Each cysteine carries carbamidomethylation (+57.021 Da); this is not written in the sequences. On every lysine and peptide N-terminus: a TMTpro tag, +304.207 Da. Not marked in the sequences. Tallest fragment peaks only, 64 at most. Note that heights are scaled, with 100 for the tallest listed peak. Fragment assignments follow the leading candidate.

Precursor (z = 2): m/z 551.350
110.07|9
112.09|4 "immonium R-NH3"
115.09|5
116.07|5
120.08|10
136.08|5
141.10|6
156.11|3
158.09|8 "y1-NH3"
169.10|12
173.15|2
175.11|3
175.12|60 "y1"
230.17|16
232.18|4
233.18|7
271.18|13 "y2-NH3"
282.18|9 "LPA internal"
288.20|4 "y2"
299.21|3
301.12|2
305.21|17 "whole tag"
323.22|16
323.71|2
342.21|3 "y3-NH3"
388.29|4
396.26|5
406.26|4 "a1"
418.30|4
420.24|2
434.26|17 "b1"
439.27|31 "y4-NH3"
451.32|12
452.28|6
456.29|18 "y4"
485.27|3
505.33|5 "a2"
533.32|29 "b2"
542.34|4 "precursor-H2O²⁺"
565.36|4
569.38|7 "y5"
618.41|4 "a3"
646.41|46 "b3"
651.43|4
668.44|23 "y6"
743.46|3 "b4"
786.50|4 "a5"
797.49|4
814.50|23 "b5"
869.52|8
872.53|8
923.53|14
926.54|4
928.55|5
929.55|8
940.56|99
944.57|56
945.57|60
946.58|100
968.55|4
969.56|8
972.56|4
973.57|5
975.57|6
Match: EVLPAIR
Certainty: 0.99
Explained intensity: 38% | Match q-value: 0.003 | Organism: Homo sapiens | Stretches of unproven order: none

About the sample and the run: Sample species: Homo sapiens. Cleaved with trypsin. Fragmentation by HCD; spectra measured on Orbitrap Exploris 480.